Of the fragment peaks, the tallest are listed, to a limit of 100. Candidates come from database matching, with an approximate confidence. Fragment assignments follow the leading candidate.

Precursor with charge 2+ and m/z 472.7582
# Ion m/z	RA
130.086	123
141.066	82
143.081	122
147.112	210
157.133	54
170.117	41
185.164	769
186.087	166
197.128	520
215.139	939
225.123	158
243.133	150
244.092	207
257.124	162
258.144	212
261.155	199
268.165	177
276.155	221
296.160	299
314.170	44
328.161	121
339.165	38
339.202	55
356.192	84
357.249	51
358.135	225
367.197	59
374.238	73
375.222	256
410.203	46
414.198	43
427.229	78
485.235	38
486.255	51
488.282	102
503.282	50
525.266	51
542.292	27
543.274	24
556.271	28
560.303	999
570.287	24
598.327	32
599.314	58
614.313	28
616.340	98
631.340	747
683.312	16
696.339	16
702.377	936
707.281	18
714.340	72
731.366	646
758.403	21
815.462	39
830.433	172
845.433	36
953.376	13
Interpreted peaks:
  130.086 y(1)-NH3+
  143.081 int(AA)
  147.112 y(1)+
  186.087 int(GQ)
  215.139 a(2)+
  225.123 b(2)-H2O+
  243.133 b(2)+
  257.124 int(AGQ)
  258.144 y(2)-H2O+
  276.155 y(2)+
  296.160 b(3)-H2O+
  314.170 b(3)+
  328.161 int(AAGQ)
  356.192 int(AGQV)
  367.197 b(4)-H2O+
  375.222 y(3)+
  414.198 int(GQVE)
  486.255 y(4)-NH3+
  503.282 y(4)+
  542.292 y(5)-H2O+
  543.274 y(5)-NH3+
  560.303 y(5)+
  570.287 b(6)+
  614.313 y(6)-NH3+
  631.340 y(6)+
  702.377 y(7)+
  815.462 y(8)+
Peptide call: ELAAGQVEK
Confidence: 99%
Mods: none; Molecular formula: C40H69N11O15; Taxon: Mus musculus
Further peaks fit a co-eluting peptide: LVDQNLNK/2 at m/z 472.26, with y(2)+ 261.155, y(3)+ 374.238, y(4)+ 488.282, y(5)+ 616.340, y(6)+ 731.366, y(7)+ 830.433

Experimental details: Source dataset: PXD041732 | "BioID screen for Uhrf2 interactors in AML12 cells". This sample is of Mus musculus origin. The sample: strain: AML12; material: hepatocyte cell line cells; genotype: doxycycline-inducible Uhrf2-BioID; treatment: doxycycline + MG-132; dose: doxycycline 10 ug/ml, MG-132 5 uM; medium: DMEM, 10% FBS, 1% penicillin/streptomycin, 50 uM biotin; extract: streptavidin pull-down of biotinylated proteins. The peptides result from digestion with trypsin. Acquisition was done on Q Exactive HF.